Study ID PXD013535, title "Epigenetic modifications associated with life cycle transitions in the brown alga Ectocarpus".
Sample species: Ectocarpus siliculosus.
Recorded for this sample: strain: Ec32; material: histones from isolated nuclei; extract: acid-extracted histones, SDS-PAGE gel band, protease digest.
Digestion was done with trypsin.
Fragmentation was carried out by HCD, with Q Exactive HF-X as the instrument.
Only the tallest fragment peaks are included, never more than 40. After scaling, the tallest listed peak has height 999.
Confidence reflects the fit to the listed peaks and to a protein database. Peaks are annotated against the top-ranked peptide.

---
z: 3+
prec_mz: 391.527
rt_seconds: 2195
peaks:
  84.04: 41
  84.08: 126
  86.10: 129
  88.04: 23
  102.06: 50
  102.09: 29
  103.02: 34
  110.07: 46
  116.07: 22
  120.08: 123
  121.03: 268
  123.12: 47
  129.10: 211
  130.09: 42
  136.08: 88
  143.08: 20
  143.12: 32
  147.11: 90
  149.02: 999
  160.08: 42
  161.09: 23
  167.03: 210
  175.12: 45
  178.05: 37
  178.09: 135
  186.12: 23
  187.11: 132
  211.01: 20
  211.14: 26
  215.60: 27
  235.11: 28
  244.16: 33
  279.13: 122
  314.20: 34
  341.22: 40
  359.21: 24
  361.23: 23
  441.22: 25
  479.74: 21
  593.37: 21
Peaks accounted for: 147.11: y1 +K; 441.22: y3 +FM[Oxidation]; 479.74: y7 2+; 129.10: y1-H2O; 130.09: y1-NH3; 88.04: a1; 187.11: a2; 84.04: Imm-E-H2O; 84.08: Imm-K-NH3; 102.06: Imm-E; 120.08: Imm-F; 136.08: Imm-Y
Ranking:
  DVKPYEFM[Oxidation]K: 90%
PTMs: oxidation on M8 | Molecular formula: C54H81N11O16S | Monoisotopic mass: 1171.5583 Da | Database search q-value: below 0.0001 | Protein match: mannitol 2-dehydrogenase (Esi_0135_0010, D7FJL9) | Residues: 450-458 | Protein's organism: Ectocarpus siliculosus | Precursor neutral mass: 1171.559 Da | Residues whose order the peaks leave open: D1-V2, K3-E6, F7-M8